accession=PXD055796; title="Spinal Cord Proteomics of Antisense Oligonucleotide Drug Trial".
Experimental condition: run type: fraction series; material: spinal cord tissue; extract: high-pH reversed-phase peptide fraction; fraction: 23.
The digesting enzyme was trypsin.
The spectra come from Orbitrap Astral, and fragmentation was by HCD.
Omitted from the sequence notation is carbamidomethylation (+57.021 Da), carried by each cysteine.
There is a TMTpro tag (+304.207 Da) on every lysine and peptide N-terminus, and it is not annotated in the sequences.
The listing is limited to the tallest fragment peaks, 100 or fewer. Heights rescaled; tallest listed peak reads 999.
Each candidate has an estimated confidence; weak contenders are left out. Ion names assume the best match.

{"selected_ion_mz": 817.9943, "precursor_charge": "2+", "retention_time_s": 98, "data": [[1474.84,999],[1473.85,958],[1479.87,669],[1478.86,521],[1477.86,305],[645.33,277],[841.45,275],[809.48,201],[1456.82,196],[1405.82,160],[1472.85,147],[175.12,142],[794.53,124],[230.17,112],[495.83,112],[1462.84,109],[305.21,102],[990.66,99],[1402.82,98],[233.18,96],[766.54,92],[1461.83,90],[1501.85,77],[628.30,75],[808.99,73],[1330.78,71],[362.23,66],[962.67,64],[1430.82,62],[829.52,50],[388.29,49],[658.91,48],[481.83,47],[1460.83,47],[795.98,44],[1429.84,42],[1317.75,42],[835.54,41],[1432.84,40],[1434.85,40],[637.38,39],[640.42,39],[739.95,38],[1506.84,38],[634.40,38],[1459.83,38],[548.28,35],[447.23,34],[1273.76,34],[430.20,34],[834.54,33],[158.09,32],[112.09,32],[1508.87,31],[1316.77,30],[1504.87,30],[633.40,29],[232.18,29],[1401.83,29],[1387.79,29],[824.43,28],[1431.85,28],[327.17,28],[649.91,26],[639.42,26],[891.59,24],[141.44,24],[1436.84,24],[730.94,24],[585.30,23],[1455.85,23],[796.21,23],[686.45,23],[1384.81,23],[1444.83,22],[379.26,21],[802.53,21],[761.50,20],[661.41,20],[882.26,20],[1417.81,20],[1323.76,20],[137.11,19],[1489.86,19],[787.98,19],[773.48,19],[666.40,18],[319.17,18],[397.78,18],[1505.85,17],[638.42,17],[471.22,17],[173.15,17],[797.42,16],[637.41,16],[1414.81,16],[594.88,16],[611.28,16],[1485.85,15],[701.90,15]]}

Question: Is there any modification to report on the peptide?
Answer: None.

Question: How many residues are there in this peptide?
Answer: It contains 10 residues.

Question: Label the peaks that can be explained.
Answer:
645.33  y6
841.45  y8
809.48  precursor-NH3^2
175.12  y1
794.53  b2
305.21  cleaved tag
990.66  b4
766.54  a2
628.30  y6-NH3
808.99  precursor-H2O^2
362.23  b1
658.91  b7^2
637.38  y9^2
548.28  y5
447.23  y4
1273.76  y9
430.20  y4-NH3
158.09  y1-NH3
112.09  imm R-NH3
824.43  y8-NH3
327.17  internal PTQ
649.91  b7-H2O^2
891.59  b3
730.94  b9^2
319.17  y3
471.22  internal PTQGS
594.88  b6^2

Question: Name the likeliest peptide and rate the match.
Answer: GKPVPTQGSR (confident)

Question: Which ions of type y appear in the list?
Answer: y1, y3, y4, y5, y6, y8 and y9.

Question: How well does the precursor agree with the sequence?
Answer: Theoretical m/z = 817.9953, thus error = -1.2 ppm.

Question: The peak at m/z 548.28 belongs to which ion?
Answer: Ion y5 is the peak at m/z 548.28: the last 5 residues (TQGSR), charge 1+.

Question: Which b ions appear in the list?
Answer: b1, b2, b3, b4, b6, b7 and b9.